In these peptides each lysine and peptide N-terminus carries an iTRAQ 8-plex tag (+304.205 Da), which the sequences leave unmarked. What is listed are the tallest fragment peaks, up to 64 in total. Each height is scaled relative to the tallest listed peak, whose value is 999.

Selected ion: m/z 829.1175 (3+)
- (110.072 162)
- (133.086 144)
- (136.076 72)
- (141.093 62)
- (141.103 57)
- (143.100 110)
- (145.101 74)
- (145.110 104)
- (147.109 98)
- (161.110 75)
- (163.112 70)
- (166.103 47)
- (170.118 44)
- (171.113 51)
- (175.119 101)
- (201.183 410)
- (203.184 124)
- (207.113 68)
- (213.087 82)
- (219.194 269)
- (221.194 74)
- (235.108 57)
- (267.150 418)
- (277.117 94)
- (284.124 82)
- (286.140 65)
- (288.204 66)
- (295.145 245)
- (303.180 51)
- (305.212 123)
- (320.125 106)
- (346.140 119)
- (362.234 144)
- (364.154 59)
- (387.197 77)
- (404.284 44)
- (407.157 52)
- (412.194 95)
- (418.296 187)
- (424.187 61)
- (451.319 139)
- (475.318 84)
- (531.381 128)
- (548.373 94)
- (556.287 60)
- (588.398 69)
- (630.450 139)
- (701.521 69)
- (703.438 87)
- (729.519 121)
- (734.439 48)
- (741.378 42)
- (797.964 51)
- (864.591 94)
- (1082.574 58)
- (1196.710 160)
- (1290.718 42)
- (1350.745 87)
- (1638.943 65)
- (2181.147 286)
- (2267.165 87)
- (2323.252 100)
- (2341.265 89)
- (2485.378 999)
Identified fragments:
  305.212 intact tag
  362.234 b1
  451.319 y1
  475.318 b2
  588.398 b3
  703.438 b4
  1196.710 y7
Putative peptide: GLIDEVN[+0.9840]QDFTNRINK
Chance of being right: 0.40
Alternatives: GLIDEVNQ[+0.9840]DFTNRINK [0.25]

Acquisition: Sample from Homo sapiens. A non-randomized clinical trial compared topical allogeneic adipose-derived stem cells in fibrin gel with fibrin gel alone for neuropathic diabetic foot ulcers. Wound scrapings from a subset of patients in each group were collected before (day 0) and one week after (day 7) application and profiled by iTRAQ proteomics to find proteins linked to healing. Experimental condition: material: wound scraping; clinical group: neuropathic diabetic foot ulcer. The proteins underwent trypsin digestion. Run on Q Exactive. The peak lists were processed by MaxQuant, which moves fragments of known charge to their 1+ m/z.